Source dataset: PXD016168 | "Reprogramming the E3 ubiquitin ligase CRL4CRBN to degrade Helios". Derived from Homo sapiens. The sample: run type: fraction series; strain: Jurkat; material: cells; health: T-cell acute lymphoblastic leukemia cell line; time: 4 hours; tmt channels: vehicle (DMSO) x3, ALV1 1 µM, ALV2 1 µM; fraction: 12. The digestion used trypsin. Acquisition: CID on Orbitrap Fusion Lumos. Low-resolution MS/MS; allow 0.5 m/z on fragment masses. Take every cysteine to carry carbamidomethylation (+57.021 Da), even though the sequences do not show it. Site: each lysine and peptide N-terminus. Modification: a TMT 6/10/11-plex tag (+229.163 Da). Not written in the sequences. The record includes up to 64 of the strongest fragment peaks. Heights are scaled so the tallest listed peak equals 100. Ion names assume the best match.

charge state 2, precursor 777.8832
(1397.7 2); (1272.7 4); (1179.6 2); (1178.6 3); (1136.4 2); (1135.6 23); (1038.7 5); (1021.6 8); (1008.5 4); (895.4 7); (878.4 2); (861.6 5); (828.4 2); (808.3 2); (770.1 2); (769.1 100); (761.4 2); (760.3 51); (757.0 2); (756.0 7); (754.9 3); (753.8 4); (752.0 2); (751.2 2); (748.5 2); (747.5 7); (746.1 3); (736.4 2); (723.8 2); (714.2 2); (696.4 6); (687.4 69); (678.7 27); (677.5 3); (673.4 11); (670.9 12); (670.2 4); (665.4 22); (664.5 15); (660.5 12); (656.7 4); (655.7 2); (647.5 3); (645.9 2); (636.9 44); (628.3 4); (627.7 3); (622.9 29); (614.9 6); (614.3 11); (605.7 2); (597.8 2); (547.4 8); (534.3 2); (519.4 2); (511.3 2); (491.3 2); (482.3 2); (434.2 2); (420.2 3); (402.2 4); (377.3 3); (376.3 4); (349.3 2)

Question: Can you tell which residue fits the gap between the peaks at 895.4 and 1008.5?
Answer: Difference 113.1, in line with leucine or isoleucine (L/I) (residue mass 113.1).

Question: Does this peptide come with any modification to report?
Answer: No, none to report.

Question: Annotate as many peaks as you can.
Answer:
| m/z | ion |
|---|---|
| 349.3 | a1 |
| 377.3 | b1 |
| 402.2 | y3-H2O |
| 420.2 | y3 |
| 519.4 | a3 |
| 534.3 | y4 |
| 547.4 | b3 |
| 636.9 | b9²⁺ |
| 660.5 | b4 |
| 687.4 | b10²⁺ |
| 747.5 | b5 |
| 748.5 | b5 M+1 |
| 769.1 | prec-H2O²⁺ |
| 808.3 | y6 |
| 861.6 | b6 |
| 895.4 | y7 |
| 1008.5 | y8 |
| 1021.6 | b7 |
| 1135.6 | b8 |
| 1178.6 | y10 |
| 1179.6 | y10 M+1 |
| 1272.7 | b9 |

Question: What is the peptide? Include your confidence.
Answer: FGILSNCNHTY
Probability correct: 99%

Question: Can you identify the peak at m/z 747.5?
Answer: The annotation at m/z 747.5 is b5, which stands for the first 5 residues (FGILS), charge 1+.

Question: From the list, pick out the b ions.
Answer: b1, b3, b4, b5, b6, b7, b8, b9 and b10.

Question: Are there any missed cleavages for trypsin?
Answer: Zero missed sites.